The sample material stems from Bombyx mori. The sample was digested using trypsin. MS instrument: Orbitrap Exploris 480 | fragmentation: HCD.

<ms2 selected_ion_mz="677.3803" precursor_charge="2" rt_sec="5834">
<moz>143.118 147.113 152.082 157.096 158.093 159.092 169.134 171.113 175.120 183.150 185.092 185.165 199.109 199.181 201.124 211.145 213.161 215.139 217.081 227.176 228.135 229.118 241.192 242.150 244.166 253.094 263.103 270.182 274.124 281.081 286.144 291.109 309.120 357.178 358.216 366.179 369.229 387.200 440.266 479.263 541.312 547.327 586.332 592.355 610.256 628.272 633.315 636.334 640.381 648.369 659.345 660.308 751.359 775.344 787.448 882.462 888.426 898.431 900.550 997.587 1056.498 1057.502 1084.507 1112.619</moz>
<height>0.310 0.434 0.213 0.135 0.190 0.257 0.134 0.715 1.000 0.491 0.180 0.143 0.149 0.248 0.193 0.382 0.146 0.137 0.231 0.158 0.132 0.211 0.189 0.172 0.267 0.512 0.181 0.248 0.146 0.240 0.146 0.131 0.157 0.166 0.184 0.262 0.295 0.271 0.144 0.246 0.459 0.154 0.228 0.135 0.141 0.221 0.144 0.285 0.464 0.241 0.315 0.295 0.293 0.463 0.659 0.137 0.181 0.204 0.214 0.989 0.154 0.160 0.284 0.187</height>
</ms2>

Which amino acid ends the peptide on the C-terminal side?
R, that is, arginine.

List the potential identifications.
AGLDPLFVTAPPR
Confidence: 99%
Lower-ranked matches: n/a

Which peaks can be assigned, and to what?
y1-NH3	158.093
y1	175.120
b3	242.150
b4	357.178
int. PLF	358.216
y3	369.229
y4	440.266
y5	541.312
y6	640.381
y7	787.448
y9	997.587
y10	1112.619

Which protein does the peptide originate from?
Protein polybromo-1 (A0A8R2M8C7), residues 1613 to 1625 (not unique: other genes encoding it, 4).

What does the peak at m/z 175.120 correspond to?
It is y1 at m/z 175.120: the last residue (R), charge 1+.